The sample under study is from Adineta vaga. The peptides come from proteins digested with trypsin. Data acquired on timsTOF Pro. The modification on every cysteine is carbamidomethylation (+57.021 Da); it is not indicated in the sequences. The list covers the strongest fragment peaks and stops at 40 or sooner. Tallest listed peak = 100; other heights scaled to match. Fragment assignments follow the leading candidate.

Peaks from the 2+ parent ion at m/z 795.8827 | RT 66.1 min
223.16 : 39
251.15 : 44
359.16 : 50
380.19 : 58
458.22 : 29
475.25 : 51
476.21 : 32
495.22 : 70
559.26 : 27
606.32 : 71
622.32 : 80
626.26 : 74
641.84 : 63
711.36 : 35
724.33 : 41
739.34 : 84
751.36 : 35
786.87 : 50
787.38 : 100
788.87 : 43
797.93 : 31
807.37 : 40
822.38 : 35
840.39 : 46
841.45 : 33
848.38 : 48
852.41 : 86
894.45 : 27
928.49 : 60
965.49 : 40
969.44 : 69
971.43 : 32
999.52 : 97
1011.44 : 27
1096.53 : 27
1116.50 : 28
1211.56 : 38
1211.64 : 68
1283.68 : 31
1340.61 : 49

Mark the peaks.
  475.25 y(4)
  622.32 y(5) +F
  751.36 y(6) +E
  852.41 y(7) +T
  965.49 y(8) +L
  1096.53 y(9) +M
  1211.56 y(10) +D
  1340.61 y(11) +E
  251.15 b(2) +HL
  380.19 b(3) +E
  495.22 b(4) +D
  626.26 b(5) +M
  739.34 b(6) +L
  840.39 b(7) +T
  969.44 b(8) +E
  1116.50 b(9) +F
  458.22 y(4)-NH3
  822.38 b(7)-H2O
  476.21 b(8)-H2O 2+
  223.16 a(2)
  786.87 precursor-H2O 2+
  787.38 precursor-NH3 2+

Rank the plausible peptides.
HLEDMLTEFEQAK
Confidence: 99%

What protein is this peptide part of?
U3 small nucleolar RNA-associated protein 6-like protein (EDS130_LOCUS5533, A0A813TPH1, Adineta ricciae), residues 8 to 20 (shared; other genes: 1).

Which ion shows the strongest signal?
Assignment for m/z 787.38: precursor-NH3 2+, i.e. the whole peptide after loss of ammonia.

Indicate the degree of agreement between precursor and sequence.
The mass error is +7.1 ppm, as the calculated m/z is 795.8771.

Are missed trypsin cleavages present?
None present.